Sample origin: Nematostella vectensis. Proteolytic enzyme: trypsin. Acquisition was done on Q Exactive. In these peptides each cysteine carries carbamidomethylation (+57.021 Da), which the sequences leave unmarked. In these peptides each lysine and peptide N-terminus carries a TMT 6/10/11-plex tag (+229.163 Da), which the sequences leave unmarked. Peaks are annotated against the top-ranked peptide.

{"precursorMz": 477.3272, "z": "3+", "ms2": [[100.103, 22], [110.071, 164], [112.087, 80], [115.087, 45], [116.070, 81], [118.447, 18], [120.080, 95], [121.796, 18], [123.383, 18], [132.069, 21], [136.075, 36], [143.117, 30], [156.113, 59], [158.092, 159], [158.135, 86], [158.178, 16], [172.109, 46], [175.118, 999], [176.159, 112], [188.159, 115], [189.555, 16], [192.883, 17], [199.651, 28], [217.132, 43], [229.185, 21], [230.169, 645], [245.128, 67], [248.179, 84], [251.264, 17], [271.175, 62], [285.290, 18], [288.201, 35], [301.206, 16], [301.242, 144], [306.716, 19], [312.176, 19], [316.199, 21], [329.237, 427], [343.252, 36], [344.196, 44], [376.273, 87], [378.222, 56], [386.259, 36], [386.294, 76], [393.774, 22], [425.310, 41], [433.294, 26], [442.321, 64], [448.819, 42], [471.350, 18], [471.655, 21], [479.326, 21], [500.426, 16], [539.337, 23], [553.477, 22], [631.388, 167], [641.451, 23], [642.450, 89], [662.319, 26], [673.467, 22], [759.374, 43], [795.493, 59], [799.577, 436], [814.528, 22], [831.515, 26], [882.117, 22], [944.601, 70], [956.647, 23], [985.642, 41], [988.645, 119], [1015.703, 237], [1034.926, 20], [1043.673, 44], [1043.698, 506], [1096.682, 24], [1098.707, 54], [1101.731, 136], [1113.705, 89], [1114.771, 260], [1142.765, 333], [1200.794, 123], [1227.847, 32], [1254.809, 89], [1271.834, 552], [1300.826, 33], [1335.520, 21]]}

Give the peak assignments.
immonium R-NH3	112.087
immonium F	120.080
y1-NH3	158.092
y1	175.118
internal-PF-CO	217.132
tag ion	230.169
internal-PF	245.128
y2-NH3	271.175
y2	288.201
a1	301.242
y5^2+	316.199
b1	329.237
internal-PFV	344.196
b2	442.321
b4^2+	448.819
internal-IK	471.350
y5	631.388
b3	799.577
y6	988.645
a5	1015.703
b5	1043.698
y7	1101.731
a6	1114.771
b6	1142.765

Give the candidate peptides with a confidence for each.
VIKPFVLR (prob. 0.99)

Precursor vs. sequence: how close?
Calculated m/z 477.3268 implies an error of +0.8 ppm.

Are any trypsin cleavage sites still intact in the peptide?
None were missed.

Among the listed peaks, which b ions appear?
b1, b2, b3, b4, b5 and b6.

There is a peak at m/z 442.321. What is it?
For m/z 442.321, the assignment is b2: the first 2 residues (VI), charge 1+.